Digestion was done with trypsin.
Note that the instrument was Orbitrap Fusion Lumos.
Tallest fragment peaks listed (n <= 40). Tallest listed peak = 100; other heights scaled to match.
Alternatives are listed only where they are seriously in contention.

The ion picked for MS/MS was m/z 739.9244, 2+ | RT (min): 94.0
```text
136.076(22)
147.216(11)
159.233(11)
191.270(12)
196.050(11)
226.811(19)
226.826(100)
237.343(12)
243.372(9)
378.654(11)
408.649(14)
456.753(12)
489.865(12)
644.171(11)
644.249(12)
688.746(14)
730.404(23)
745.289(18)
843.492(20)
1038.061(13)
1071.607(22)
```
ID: (+304.21)-QEPALIDYLI
Confidence in the match: 90%
Elemental formula: C63[13C]7H112N12[15N]2O20; Precursor mass error: -0.7 ppm; Measured neutral mass: 1477.834 Da; Order not fixed by the main ion series: Q1-A4, I6-D7, Y8-I10
Interpreted peaks: 136.076 [immonium Y], 730.404 [b4], 843.492 [b5], 1071.607 [b7]